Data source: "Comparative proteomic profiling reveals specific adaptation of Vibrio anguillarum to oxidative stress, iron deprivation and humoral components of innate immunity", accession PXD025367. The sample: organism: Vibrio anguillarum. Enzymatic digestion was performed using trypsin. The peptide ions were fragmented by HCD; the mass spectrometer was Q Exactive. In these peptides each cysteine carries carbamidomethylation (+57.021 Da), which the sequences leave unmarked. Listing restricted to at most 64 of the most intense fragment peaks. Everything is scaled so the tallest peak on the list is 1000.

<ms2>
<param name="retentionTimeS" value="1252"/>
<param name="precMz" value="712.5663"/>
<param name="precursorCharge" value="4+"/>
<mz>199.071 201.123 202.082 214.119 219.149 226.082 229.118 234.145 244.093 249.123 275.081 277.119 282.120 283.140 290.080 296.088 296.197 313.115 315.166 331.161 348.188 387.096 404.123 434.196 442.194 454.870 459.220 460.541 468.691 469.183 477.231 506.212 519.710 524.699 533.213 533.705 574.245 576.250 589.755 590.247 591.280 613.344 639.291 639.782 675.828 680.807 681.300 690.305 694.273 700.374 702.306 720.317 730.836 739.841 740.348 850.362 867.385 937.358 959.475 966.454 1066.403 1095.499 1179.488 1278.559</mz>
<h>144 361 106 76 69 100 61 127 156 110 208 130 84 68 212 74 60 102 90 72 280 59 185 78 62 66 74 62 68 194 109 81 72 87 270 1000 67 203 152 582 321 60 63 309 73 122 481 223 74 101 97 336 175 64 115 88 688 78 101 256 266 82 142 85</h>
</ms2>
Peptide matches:
* GSHSHGMGGQ(+0.98)EIVTVNCEVFENENSK 0.95
Molecular formula: C116H179N35O45S2
Monoisotopic mass: 2846.2236 Da
Precursor mass error: +4.4 ppm
Intensity explained: 80%
Precursor neutral mass: 2846.236 Da
Stretches of unproven order: G1-H3, S4-H5, G6-M7, G8-Q10, N16-C17, S25-K26
Explained peaks:
201.12 internal VT
202.08 internal NS
214.12 internal VN
226.08 internal EN-H2O
229.12 internal EV
234.15 y2
244.09 internal EN
249.12 internal FE-CO
275.08 internal NC
277.12 internal FE
282.12 b3
290.08 internal CE
315.17 internal TVN
331.16 y3-NH3
348.19 y3
404.12 internal NCE
434.20 y7++
459.22 y4-H2O
460.54 b14+++
469.18 b10++
477.23 y4
506.21 b5
524.70 b11-H2O++
533.71 b11++
574.25 y5-NH3
590.25 b12++
591.28 y5
639.78 b13++
681.30 b14-H2O++
690.31 b14++
694.27 b7
702.31 y6-H2O
720.32 y6
730.84 b15-H2O++
739.84 b15++
850.36 y7-NH3
867.39 y7
937.36 b10
966.45 y8
1066.40 b11
1095.50 y9
1179.49 b12
1278.56 b13